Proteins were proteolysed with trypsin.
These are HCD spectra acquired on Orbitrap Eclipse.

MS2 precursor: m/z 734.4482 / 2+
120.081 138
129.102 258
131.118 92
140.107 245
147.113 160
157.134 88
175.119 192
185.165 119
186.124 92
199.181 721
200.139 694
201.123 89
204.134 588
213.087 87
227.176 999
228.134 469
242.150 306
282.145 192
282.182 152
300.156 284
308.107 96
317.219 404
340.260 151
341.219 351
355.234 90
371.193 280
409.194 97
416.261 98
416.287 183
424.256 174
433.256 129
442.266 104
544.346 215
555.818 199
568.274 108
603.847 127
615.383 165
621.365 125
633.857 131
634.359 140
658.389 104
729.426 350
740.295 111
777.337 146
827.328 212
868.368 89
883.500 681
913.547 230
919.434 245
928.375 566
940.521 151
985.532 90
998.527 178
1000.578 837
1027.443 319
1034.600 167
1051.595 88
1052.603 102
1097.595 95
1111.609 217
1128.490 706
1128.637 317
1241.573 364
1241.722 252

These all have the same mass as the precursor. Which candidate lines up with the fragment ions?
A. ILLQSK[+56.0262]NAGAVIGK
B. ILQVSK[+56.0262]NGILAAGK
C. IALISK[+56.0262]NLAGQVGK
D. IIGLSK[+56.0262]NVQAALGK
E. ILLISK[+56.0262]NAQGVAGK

Pick A, ILLQSK[+56.0262]NAGAVIGK.

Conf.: 0.90
Peak identities: y1-H2O = 129.102, y1 = 147.113, y2-H2O = 186.124, a2 = 199.181, y2 = 204.134, b2 = 227.176, GAV internal = 228.134, LQ internal = 242.150, y3 = 317.219, b3 = 340.260, GAVI internal = 341.219, LLQ internal = 355.234, y4 = 416.287, LLQS internal = 442.266, y6 = 544.346, y11-H2O(2+) = 555.818, y7 = 615.383, y12(2+) = 621.365, y8 = 729.426, y9 = 913.547, y10 = 1000.578, b10-H2O = 1034.600, b10 = 1052.603, y11-NH3 = 1111.609, y11 = 1128.637, y12 = 1241.722